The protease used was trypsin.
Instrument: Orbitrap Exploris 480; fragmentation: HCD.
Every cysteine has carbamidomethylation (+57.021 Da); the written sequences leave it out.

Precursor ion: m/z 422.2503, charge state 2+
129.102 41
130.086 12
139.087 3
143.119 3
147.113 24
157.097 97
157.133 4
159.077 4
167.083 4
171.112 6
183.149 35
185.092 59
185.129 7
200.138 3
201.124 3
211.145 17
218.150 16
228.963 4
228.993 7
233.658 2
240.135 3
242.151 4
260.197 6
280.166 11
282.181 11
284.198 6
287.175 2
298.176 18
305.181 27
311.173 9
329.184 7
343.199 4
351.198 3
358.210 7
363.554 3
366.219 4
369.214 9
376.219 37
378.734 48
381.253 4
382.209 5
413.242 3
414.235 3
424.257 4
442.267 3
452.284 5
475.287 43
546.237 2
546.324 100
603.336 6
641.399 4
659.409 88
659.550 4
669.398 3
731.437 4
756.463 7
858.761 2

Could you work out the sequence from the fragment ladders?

Precursor record: m/z 422.2503 | charge 2+ | neutral mass 842.486 Da.

y fragments, read from the C-terminus, starting with one water and one proton (19.018):
y1 147.113: +128.095 = K
y2 218.150: +71.037 = A
y3 305.181: +87.031 = S
y4 376.219: +71.038 = A
y5 475.287: +99.068 = V
y6 546.324: +71.037 = A
y7 659.409: +113.085 = L/I
y8 756.463: +97.054 = P
How far from the last y ion to MH+? 87.03 = S

b ladder, read from the N-terminal end, beginning with a proton (1.007):
b2 185.092: +184.085 = a gap that fits P + S (order open)
b3 298.176: +113.084 = L/I
b4 369.214: +71.038 = A

The matching sequence is SPLAVASAK, which has a calculated mass of 842.486 Da. The masses do not tell L from I, so that choice is not read from the ladders.

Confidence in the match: 99%
Peak annotations: 147.11: y1 | 218.15: y2 | 305.18: y3 | 376.22: y4 | 475.29: y5 | 546.32: y6 | 659.41: y7 | 756.46: y8 | 378.73: y8++ | 185.09: b2 | 298.18: b3 | 369.21: b4 | 129.10: y1-H2O | 130.09: y1-NH3 | 200.14: y2-H2O | 201.12: y2-NH3 | 287.18: y3-H2O | 358.21: y4-H2O | 641.40: y7-H2O | 167.08: b2-H2O | 280.17: b3-H2O | 157.10: a2 | 413.24: precursor-H2O++ | 143.12: int. AV-CO | 157.13: int. LA-CO | 159.08: int. AS | 171.11: int. AV | 183.15: int. PL-CO | 185.13: int. LA | 211.15: int. PL | 242.15: int. AVA | 282.18: int. PLA | 284.20: int. LAV | 329.18: int. AVAS | 381.25: int. PLAV | 452.28: int. PLAVA